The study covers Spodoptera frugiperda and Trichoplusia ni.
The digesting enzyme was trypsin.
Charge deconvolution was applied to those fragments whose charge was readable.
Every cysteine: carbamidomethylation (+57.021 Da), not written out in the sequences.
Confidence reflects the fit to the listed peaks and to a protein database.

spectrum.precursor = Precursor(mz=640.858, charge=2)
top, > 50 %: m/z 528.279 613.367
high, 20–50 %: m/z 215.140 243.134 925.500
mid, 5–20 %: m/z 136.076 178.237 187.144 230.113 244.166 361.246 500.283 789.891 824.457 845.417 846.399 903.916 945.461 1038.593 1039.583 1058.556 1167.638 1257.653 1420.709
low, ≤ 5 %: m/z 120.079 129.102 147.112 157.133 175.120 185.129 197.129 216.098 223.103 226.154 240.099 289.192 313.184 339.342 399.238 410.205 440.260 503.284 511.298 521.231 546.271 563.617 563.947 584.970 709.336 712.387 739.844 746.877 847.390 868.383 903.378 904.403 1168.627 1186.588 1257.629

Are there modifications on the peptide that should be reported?
No modification to report.

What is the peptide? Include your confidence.
IELTSNYVTIK (99%)

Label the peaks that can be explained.
147.11: y1+; 361.25: y3+; 824.46: y7+; 925.50: y8+; 1038.59: y9+; 1167.64: y10+; 243.13: b2+; 129.10: y1-H2O+; 215.14: a2+; 136.08: Imm-Y

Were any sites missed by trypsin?
Zero missed sites.